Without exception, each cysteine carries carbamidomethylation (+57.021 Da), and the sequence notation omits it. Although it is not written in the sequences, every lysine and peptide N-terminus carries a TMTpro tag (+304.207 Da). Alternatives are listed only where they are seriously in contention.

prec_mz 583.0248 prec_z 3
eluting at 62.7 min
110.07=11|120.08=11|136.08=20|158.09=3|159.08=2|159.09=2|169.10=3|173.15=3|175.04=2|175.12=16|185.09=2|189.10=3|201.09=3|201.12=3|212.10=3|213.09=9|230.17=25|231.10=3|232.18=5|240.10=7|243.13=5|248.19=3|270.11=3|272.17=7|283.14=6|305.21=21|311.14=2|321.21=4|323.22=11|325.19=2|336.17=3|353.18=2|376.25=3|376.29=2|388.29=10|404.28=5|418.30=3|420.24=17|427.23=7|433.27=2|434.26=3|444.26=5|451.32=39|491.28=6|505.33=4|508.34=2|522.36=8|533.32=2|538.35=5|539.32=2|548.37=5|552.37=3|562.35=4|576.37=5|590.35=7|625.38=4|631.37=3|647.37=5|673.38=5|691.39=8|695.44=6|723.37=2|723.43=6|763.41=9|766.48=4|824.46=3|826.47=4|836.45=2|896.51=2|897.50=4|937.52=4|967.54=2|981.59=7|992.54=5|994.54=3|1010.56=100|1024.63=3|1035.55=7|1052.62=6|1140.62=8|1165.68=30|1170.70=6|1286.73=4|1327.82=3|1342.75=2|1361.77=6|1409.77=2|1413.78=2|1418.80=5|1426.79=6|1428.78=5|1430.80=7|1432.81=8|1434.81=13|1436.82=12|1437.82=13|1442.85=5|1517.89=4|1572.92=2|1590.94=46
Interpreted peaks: 451.32 is y1 +K; 695.44 is y3 +LM; 766.48 is y4 +A; 1327.82 is y6 +KE; 420.24 is b1 +D; 981.59 is b3 +KE; 1052.62 is b4 +A; 1024.63 is a4; 305.21 is cleaved tag
Proposed peptide: DKEALMK (confidence 80%)
Measured neutral mass: 1746.053 Da
Probably mixed in: VTAFPATR [z=2] - 175.12 is y1; 444.26 is y4; 505.33 is b2; 576.37 is b3; 723.43 is b4; 763.41 is y7

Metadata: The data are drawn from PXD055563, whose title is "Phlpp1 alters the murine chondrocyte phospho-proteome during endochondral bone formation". Organism(s): Mus musculus. The sample: material: chondrocytes; extract: total protein (unenriched); fraction: 10. Peptides were produced with trypsin as the protease. For these measurements the instrument was Orbitrap Fusion Lumos.